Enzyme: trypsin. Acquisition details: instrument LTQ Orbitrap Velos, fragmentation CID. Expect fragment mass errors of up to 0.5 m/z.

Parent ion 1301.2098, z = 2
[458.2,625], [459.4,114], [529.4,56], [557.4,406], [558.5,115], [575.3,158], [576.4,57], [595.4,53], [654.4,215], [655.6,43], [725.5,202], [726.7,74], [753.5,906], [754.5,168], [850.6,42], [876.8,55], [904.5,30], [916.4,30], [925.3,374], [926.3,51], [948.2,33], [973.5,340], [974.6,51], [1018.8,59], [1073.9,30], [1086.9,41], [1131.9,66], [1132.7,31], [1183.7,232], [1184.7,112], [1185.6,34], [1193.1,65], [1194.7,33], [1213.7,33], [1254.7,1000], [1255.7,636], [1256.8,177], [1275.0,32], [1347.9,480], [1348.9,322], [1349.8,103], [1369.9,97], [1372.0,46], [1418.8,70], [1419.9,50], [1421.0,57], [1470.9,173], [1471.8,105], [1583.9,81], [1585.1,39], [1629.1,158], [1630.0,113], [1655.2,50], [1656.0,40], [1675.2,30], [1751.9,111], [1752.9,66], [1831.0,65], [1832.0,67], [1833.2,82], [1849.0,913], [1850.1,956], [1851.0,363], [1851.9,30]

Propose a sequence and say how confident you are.
[TMT6plex]-LDVPVPPALTDAPLPWDEASIR
Confidence: very strong

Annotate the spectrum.
b2	458.2
b2 iso1	459.4
a3	529.4
b3	557.4
b3 iso1	558.5
y5	575.3
y5 iso1	576.4
b4	654.4
b4 iso1	655.6
a5	725.5
b5	753.5
b5 iso1	754.5
b6	850.6
y17 2+	925.3
y8	973.5
b8	1018.8
b9	1131.9
b9 iso1	1132.7
y10	1183.7
y10 iso1	1184.7
y11	1254.7
y11 iso1	1255.7
b11	1347.9
b11 iso1	1348.9
y12	1369.9
b12	1418.8
b12 iso1	1419.9
y13	1470.9
y13 iso1	1471.8
y14	1583.9
b14	1629.1
b14 iso1	1630.0
y16	1751.9
y16 iso1	1752.9
y17-H2O	1831.0
y17	1849.0
y17 iso1	1850.1

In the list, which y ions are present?
y5, y8, y10, y11, y12, y13, y14, y16 and y17.

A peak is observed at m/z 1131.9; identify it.
At m/z 1131.9: b9, corresponding to the first 9 residues (LDVPVPPAL), charge 1+.